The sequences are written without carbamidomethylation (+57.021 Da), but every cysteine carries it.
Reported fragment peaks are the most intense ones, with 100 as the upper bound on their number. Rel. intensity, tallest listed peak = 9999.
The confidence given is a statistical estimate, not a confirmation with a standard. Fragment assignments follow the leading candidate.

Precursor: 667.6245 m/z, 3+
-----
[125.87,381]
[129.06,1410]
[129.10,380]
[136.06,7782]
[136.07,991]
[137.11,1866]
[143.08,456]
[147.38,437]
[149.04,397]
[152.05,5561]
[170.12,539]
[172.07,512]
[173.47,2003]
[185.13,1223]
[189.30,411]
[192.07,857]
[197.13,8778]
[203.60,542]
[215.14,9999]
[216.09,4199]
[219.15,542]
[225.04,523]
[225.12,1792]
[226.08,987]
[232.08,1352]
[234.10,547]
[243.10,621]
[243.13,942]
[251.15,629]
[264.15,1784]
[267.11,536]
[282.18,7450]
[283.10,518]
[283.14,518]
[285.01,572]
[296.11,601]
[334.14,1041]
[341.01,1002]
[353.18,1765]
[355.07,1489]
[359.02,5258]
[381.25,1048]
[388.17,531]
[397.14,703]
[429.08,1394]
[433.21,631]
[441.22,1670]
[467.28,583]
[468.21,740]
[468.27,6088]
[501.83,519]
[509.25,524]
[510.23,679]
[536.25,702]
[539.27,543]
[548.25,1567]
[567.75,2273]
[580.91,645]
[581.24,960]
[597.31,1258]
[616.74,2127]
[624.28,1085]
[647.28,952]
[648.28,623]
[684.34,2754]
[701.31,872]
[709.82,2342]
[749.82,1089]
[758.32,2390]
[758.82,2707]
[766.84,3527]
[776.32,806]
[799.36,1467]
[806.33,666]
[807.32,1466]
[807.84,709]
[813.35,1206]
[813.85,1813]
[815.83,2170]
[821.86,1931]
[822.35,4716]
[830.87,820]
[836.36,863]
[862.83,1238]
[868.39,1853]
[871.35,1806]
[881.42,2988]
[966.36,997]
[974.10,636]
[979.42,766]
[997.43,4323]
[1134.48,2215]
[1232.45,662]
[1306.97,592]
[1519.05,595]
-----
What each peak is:
172.07 → int. NG
185.13 → y1
197.13 → int. VP
215.14 → a2
225.12 → b2-H2O
243.10 → int. QN
243.13 → b2
251.15 → int. LH
267.11 → int. HE
282.18 → y2
353.18 → b3-H2O
381.25 → y3
468.21 → b4-NH3
468.27 → y4
567.75 → y10-H3PO4++
597.31 → y5
616.74 → y10++
624.28 → y11-H3PO4++
684.34 → y6
709.82 → y13-H3PO4++
749.82 → y13-H2O++
758.82 → y13++
766.84 → y14-H3PO4++
799.36 → y7
807.32 → y14-NH3++
815.83 → y14++
830.87 → y15-H3PO4++
868.39 → y8-H3PO4
871.35 → y15-NH3++
966.36 → y8
997.43 → y9-H3PO4
1134.48 → y10-H3PO4
1232.45 → y10
Interpretation: EIQNGNLHES[Phospho]DSESVPR[Label:13C(6)15N(4)], almost certain, 99%
Chemical formula: C71[13C]6H124N21[15N]4O35P
Precursor mass error: +0.2 ppm
Intensity explained: 49%
Backbone bonds with an ion: 12 of 16
Species: Homo sapiens
Residues whose order the peaks leave open: E1-I2, G5-L7, H8-E9

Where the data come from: Biological source: Homo sapiens. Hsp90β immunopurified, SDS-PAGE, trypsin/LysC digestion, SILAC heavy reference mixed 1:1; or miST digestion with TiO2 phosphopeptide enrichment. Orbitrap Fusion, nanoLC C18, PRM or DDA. The peptides were measured on Orbitrap Fusion.